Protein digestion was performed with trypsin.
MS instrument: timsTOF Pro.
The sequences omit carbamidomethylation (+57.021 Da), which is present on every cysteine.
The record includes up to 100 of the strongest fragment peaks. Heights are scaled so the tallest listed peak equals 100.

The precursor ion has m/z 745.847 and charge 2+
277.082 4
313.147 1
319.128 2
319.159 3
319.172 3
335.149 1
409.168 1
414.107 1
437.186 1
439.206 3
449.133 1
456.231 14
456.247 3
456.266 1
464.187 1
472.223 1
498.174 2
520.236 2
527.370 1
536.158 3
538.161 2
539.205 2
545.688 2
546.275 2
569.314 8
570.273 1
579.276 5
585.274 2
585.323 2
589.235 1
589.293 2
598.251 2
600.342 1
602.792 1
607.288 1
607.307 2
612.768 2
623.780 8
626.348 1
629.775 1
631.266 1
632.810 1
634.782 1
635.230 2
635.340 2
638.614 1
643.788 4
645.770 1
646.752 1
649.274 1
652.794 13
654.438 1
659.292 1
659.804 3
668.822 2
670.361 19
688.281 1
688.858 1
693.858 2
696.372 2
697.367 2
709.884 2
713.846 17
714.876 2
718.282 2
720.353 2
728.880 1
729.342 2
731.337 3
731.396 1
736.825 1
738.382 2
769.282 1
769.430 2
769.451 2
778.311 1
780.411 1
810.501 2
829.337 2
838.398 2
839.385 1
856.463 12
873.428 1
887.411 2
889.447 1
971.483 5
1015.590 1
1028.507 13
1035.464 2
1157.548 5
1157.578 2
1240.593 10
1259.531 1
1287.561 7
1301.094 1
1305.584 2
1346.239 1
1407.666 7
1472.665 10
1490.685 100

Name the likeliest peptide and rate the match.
{"SVM(ox)EGDSVTLHSGR": "99%"}

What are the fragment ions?
y3 319.17 | y4 456.23 | y5 569.31 | y6 670.36 | y7 769.43 | y8 856.46 | y9 971.48 | y10 1028.51 | y11 1157.55 | y11++ 579.28 | y12++ 652.79 | b6 635.23 | b10 1035.46 | y4-NH3 439.21 | y11-H2O++ 570.27 | y12-CH4SO 1240.59 | y12-NH3 1287.56 | y12-H2O++ 643.79 | prec-CH4SO++ 713.85 | prec 1490.69 | internal M(ox)EGD 449.13

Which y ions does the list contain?
y3, y4, y5, y6, y7, y8, y9, y10, y11 and y12.

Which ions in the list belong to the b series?
b6 and b10.